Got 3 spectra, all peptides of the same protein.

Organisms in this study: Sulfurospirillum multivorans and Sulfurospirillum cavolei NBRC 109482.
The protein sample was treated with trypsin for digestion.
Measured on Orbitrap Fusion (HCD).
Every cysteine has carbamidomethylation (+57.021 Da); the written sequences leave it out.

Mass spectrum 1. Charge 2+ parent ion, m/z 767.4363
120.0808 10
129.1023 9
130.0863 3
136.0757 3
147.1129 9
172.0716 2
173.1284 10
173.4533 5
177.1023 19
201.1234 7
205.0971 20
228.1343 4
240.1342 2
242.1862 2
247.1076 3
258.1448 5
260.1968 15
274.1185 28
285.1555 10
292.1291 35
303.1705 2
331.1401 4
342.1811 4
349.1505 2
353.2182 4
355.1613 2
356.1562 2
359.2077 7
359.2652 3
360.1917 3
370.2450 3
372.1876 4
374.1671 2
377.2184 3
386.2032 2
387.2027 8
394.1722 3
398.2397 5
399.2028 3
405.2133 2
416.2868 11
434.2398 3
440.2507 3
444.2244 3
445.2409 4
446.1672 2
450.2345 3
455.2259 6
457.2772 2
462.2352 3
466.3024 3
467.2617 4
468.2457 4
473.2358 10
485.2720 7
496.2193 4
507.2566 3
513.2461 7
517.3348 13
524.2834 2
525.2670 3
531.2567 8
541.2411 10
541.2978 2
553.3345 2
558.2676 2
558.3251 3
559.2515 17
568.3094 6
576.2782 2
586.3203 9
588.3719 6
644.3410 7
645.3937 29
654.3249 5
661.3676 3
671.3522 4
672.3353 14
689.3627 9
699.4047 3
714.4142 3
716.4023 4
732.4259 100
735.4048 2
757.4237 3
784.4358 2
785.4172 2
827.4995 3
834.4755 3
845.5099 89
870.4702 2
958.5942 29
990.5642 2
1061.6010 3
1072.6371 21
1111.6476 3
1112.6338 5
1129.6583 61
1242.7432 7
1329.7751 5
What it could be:
#1 GFSLGNLISGATGVLK | very high
Fragment ions:
732.4259	y(8)+
845.5099	y(9)+
1129.6583	y(12)+
292.1291	b(3)+
645.3937	y(7)+
958.5942	y(10)+
274.1185	b(3)-H2O+
1072.6371	y(11)+
205.0971	b(2)+
177.1023	a(2)+
559.2515	b(6)-NH3+
260.1968	y(2)+
672.3353	b(7)-NH3+
517.3348	y(5)+
416.2868	y(4)+
285.1555	LGN internal
173.1284	SL-CO internal
120.0808	F immonium
129.1023	y(1)-H2O+
147.1129	y(1)+
689.3627	b(7)+
387.2027	b(4)-H2O+
1242.7432	y(13)+
201.1234	SL internal
588.3719	y(6)+
398.2397	LGNL internal
1329.7751	y(14)+
1112.6338	y(12)-NH3+
258.1448	SLG internal
372.1876	SLGN internal
228.1343	NL internal
671.3522	b(7)-H2O+
377.2184	a(4)+
359.2652	y(3)+
434.2398	a(5)+
130.0863	y(1)-NH3+
827.4995	y(9)-H2O+
444.2244	b(5)-H2O+
714.4142	y(8)-H2O+
661.3676	a(7)+
462.2352	b(5)+
1111.6476	y(12)-H2O+
405.2133	b(4)+
785.4172	b(8)-NH3+
558.2676	b(6)-H2O+
242.1862	y(2)-H2O+
240.1342	SLG-H2O internal
784.4358	b(8)-H2O+
172.0716	GN internal
576.2782	b(6)+

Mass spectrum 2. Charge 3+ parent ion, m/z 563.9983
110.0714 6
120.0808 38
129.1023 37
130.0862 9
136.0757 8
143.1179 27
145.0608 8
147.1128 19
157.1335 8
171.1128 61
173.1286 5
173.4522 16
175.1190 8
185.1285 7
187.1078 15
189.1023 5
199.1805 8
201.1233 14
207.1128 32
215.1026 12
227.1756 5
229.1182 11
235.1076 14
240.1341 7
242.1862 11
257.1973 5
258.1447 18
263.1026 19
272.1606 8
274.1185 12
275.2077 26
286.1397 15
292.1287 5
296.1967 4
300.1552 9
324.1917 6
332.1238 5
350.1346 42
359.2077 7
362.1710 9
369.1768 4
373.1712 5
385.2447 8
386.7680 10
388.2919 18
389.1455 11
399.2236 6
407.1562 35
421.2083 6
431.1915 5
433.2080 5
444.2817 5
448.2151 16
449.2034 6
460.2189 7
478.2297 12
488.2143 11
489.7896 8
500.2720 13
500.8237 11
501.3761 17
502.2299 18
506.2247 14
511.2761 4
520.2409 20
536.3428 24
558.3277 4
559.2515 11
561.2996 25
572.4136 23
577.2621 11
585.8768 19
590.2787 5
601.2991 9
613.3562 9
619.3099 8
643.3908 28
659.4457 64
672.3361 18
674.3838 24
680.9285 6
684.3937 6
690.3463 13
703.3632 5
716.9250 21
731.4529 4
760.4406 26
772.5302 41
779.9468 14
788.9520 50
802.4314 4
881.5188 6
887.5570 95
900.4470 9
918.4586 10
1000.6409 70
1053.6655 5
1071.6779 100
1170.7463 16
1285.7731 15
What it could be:
#1 LGSFDVALDLSALLKK | very high
Fragment ions:
1071.6779	y(10)+
887.5570	y(8)+
1000.6409	y(9)+
659.4457	y(6)+
171.1128	b(2)+
788.9520	y(15)++
350.1346	SFD internal
772.5302	y(7)+
120.0808	F immonium
129.1023	y(1)-H2O+
407.1562	GSFD internal
207.1128	SF-CO internal
643.3908	y(12)++
143.1179	a(2)+
760.4406	y(14)++
275.2077	y(2)+
536.3428	y(10)++
572.4136	y(5)+
716.9250	y(13)++
520.2409	b(5)+
585.8768	y(11)++
147.1128	y(1)+
263.1026	FD internal
672.3361	b(7)-H2O+
258.1447	b(3)+
388.2919	y(3)+
502.2299	b(5)-H2O+
501.3761	y(4)+
1170.7463	y(11)+
286.1397	DVA internal
1285.7731	y(12)+
187.1078	DV-CO internal
235.1076	SF internal
779.9468	y(15)-H2O++
201.1233	LS internal
690.3463	b(7)+
274.1185	GSF-H2O internal
215.1026	DV internal
500.8237	y(9)++
229.1182	LD internal
242.1862	LK internal
386.7680	y(7)++
918.4586	b(9)+
300.1552	ALD internal
362.1710	FDV internal
130.0862	y(1)-NH3+
900.4470	b(9)-H2O+
601.2991	b(6)-H2O+
385.2447	LSAL internal
157.1335	AL-CO internal
619.3099	b(6)+
199.1805	LL-CO internal
272.1606	LSA internal
145.0608	GS internal
240.1341	b(3)-H2O+
185.1285	AL internal
449.2034	SFDV internal
399.2236	DVAL internal
227.1756	LL internal
173.1286	LS-CO internal
433.2080	FDVA internal
444.2817	y(8)++
332.1238	SFD-H2O internal
1053.6655	y(10)-H2O+
257.1973	y(2)-H2O+
292.1287	GSF internal
558.3277	p-NH3+++

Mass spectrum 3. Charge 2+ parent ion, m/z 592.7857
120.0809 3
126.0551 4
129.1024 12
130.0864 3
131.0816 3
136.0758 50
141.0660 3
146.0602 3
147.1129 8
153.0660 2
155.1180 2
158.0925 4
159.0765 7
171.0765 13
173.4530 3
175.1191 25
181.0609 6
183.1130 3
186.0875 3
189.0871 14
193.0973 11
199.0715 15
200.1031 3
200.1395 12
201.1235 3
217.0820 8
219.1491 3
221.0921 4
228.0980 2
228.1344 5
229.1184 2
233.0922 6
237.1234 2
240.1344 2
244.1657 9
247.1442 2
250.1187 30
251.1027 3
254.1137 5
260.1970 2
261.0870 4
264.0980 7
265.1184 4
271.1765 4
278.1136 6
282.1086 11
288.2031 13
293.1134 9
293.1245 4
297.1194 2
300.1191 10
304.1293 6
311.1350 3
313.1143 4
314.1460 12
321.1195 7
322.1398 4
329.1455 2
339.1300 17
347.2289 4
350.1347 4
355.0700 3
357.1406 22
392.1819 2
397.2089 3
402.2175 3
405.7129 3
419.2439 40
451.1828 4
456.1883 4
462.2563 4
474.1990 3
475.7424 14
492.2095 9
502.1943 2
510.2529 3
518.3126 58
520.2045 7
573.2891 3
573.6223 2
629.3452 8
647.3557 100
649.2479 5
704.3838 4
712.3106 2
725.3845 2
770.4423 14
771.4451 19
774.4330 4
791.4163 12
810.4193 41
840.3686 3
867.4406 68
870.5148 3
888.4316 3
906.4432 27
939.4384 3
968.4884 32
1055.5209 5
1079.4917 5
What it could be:
#1 ESTGYEVMIR | very high
Fragment ions:
647.3557	y(5)+
867.4406	y(7)+
518.3126	y(4)+
136.0758	Y immonium
810.4193	y(6)+
419.2439	y(3)+
968.4884	y(8)+
175.1191	y(1)+
357.1406	b(4)-H2O+
199.0715	b(2)-H2O+
189.0871	a(2)+
475.7424	y(8)-H2O++
288.2031	y(2)+
193.0973	GY-CO internal
300.1191	b(3)-H2O+
293.1134	YE internal
629.3452	y(5)-H2O+
217.0820	b(2)+
159.0765	TG internal
520.2045	b(5)-H2O+
304.1293	TGY-H2O internal
1055.5209	y(9)+
649.2479	b(6)-H2O+
158.0925	y(1)-NH3+
221.0921	GY internal
265.1184	YE-CO internal
271.1765	y(2)-NH3+
451.1828	TGYE internal
350.1347	GYE internal
322.1398	TGY internal
141.0660	TG-H2O internal
402.2175	y(3)-NH3+
405.7129	y(6)++
131.0816	TG-CO internal
201.1235	EV-CO internal
392.1819	YEV internal
229.1184	EV internal

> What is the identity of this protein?
AsmA domain-containing protein (SMUL_2441, A0AA86AMX2, Sulfurospirillum multivorans).

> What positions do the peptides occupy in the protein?
ESTGYEVMIR (42-51), LGSFDVALDLSALLKK (84-99), GFSLGNLISGATGVLK (343-358).

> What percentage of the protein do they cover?
Of 489 residues, they cover 42 (9%).